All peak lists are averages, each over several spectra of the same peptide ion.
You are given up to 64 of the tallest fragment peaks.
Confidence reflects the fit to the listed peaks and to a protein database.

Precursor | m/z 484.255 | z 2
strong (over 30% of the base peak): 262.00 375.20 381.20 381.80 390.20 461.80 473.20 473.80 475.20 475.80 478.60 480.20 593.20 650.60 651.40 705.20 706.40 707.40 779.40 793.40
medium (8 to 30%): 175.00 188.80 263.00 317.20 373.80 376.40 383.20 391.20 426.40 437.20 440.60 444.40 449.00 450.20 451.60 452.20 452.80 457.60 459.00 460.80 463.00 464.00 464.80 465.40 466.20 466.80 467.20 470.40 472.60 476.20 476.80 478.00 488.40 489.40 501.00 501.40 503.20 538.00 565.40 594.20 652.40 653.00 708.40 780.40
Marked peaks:
262.00 → y2
375.20 → y3
651.40 → y5
706.40 → b6
390.20 → y6(2+)
475.20 → p-H2O(2+)
593.20 → b5
779.40 → y6
480.20 → b4
793.40 → b7
707.40 → b6 13C
652.40 → y5 13C
317.20 → b3
594.20 → b5 13C
488.40 → y4
780.40 → y6 13C
376.40 → y3 13C
175.00 → y1
Rank 1: GMQYLISR - 0.99
Intensity explained: 44% | Stretches of unproven order: G1-M2

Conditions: Sample organism: Danio rerio. For these spectra the fragmentation method was CID. MS2 resolution: low (0.5 m/z tolerance).